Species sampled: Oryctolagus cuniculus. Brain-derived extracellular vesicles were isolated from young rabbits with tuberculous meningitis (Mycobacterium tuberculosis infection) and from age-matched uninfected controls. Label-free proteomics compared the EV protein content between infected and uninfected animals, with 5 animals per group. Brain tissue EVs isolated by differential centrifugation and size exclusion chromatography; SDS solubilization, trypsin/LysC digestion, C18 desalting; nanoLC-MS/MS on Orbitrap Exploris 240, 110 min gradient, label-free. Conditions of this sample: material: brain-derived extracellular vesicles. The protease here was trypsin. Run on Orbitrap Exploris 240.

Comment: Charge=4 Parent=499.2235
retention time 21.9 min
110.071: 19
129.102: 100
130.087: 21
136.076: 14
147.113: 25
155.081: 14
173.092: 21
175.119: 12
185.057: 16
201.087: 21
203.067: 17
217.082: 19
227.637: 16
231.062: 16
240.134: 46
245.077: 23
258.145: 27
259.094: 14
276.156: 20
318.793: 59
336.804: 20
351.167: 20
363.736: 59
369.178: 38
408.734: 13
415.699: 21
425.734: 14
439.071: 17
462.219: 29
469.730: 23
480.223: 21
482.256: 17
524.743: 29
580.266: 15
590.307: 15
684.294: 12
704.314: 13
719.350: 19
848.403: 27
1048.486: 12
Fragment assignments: y1 at 147.113, y2 at 276.156, y4 at 462.219, y7 at 848.403, y9 at 1048.486, y9++ at 524.743, b2 at 258.145, y1-H2O at 129.102, y1-NH3 at 130.087, y7-H2O++ at 415.699, y8-H2O++ at 480.223, y10-H2O++ at 580.266, b2-H2O at 240.134, b3-H2O at 369.178, b4-H2O at 482.256, int EA-CO at 173.092, int SD-H2O at 185.057, int EA at 201.087, int SD at 203.067, int DE-CO at 217.082, int DD at 231.062, int DE at 245.077, int EE at 259.094
Peptide: EKEISDDEAEEEKGEEK, almost certain
Modifications: none
Formula: C80H128N20O39
Monoisotopic mass: 1992.8648 Da
Precursor mass error: +0.1 ppm
From protein: Heat shock protein HSP 90-beta (HSP90AB1, P30947)
Residues the ladder does not order: E1-K2, E3-E8, A9-E10, E11-K13, G14-E15